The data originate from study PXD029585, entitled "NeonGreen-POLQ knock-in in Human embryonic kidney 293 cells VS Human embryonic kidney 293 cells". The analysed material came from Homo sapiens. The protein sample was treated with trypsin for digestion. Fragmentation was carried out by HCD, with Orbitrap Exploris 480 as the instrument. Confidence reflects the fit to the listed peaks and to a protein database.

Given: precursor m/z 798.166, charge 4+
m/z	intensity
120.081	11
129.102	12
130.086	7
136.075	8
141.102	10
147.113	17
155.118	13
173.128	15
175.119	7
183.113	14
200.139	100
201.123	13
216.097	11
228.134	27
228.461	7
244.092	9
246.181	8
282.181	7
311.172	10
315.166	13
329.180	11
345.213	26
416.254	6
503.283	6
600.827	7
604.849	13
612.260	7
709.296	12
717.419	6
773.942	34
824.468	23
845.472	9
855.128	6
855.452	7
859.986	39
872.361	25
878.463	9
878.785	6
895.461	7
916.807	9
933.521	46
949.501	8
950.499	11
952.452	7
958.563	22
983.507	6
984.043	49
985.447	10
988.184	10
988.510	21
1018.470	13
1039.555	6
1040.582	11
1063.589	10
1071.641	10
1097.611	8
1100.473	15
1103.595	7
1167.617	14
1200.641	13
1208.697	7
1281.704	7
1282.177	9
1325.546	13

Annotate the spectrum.
m/z 147.113: y1 +K
m/z 345.213: y3 +PT
m/z 416.254: y4 +A
m/z 503.283: y5 +S
m/z 717.419: y7 +TL
m/z 845.472: y8 +Q
m/z 958.563: y9 +L
m/z 1071.641: y10 +I
m/z 1208.697: y11 +H
m/z 604.849: y11²⁺
m/z 1039.555: y19²⁺
m/z 1103.595: y20²⁺ +Q
m/z 1167.617: y21²⁺ +Q
m/z 878.463: y24³⁺ +ADI
m/z 988.184: y27³⁺ +TNN
m/z 228.134: b2 +NI
m/z 329.180: b3 +T
m/z 129.102: y1-H2O
m/z 130.086: y1-NH3
m/z 311.172: b3-H2O
m/z 200.139: a2
m/z 988.510: y27³⁺ isotope

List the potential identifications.
NITNNADIQQMNRPSNVAHILQTLSAPTK - high, 99%

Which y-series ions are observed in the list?
y1, y3, y4, y5, y7, y8, y9, y10, y11, y19, y20, y21, y24 and y27.

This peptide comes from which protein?
PAX-interacting protein 1 (PAXIP1, Q6ZW49), residues 340 to 368.

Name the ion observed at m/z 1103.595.
For m/z 1103.595, the assignment is y20²⁺: the last 20 residues (QMNRPSNVAHILQTLSAPTK), charge 2+.

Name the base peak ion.
The signal at m/z 200.139 corresponds to a2, namely the first 2 residues (NI), charge 1+, minus CO.